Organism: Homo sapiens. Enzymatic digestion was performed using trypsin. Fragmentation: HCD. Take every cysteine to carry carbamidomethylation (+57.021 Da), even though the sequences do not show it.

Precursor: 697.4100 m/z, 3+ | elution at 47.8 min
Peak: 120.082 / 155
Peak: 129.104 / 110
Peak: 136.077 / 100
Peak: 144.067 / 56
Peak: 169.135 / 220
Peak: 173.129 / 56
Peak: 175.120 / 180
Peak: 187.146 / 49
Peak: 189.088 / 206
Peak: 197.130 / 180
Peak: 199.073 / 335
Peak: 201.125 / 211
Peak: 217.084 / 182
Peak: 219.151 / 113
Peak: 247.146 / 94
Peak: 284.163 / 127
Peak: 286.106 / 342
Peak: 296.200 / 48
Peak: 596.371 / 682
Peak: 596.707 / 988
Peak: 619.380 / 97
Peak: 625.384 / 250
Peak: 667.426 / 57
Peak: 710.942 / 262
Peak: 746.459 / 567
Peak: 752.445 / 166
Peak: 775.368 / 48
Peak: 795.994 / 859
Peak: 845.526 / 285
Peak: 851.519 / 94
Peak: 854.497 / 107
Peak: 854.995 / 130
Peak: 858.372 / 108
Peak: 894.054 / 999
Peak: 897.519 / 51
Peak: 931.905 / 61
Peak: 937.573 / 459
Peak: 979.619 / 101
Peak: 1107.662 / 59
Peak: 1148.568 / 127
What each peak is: 175.12 [y(1)]; 752.45 [y(6)]; 851.52 [y(7)]; 979.62 [y(8)]; 1107.66 [y(9)]; 667.43 [y(11)++]; 710.94 [y(12)++]; 746.46 [y(13)++]; 795.99 [y(14)++]; 845.53 [y(15)++]; 894.05 [y(16)++]; 596.37 [y(16)+++]; 937.57 [y(17)++]; 625.38 [y(17)+++]; 217.08 [b(2)]; 199.07 [b(2)-H2O]; 286.11 [b(3)-H2O]; 189.09 [a(2)]; 169.14 [internal PV-CO]; 173.13 [internal SL-CO]; 197.13 [internal PV]; 201.13 [internal SL]; 284.16 [internal SPV]; 296.20 [internal PVV]; 136.08 [Y immonium]; 596.71 [y(16)+++ isotope]
Hits:
  DTSPVVASLLQKVSYKAKR	good, 90%
Modifications: none
Elemental formula: C93H160N26O28
Monoisotopic mass: 2089.1895 Da
Mass error: +8.9 ppm
Observed mass: 2089.208 Da